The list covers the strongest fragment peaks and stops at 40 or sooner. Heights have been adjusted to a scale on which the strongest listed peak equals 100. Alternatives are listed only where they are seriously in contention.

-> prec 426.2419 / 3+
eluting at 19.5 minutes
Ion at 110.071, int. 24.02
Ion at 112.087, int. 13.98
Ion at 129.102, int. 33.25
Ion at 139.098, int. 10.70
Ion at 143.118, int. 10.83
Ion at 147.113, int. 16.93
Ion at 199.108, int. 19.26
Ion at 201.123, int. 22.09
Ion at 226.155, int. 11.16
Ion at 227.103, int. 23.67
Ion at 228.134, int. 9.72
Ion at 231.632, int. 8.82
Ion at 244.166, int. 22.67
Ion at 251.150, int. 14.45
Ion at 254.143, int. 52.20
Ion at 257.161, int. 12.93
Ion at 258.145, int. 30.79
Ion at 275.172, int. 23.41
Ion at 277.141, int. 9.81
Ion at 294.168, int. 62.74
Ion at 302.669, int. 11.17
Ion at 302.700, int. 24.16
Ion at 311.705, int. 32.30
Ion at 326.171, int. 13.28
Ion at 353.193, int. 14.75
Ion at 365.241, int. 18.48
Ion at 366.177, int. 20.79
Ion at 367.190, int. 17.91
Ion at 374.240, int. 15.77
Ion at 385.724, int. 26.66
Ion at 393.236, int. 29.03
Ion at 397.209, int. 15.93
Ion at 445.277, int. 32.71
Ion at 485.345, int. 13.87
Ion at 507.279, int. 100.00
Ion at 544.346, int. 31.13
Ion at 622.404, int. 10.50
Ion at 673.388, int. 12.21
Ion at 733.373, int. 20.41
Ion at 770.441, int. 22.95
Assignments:
147.113	y1 +K
275.172	y2 +Q
374.240	y3 +V
445.277	y4 +A
544.346	y5 +V
673.388	y6 +E
770.441	y7 +P
385.724	y7^2
294.168	b2 +RH
393.236	b3 +V
507.279	b4 +N
254.143	b4^2
302.669	b5^2 +P
733.373	b6 +E
367.190	b6^2
129.102	y1-18
257.161	y2-18
258.145	y2-17
277.141	b2-17
365.241	a3
199.108	int(PE-28)
227.103	int(PE)
228.134	int(VQ)
326.171	int(PEV)
397.209	int(PEVA)
110.071	imm H
112.087	imm R-17
Rank 1: RHVNPEVAVQK
ID confidence: 0.99
PTMs: none
Elemental formula: C55H93N19O16
Monoisotopic mass: 1275.7048 Da
Mass error: -0.7 ppm
Bond coverage: 9 of 10
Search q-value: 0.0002
Neutral mass: 1275.704 Da
Residues the ladder does not order: R1-H2

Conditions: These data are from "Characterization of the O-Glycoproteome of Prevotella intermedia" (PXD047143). Species: Prevotella intermedia ATCC 25611 = DSM 20706. Experimental condition: strain: ATCC 25611. The protein sample was treated with trypsin for digestion. Instrument for these spectra: Orbitrap Fusion Lumos.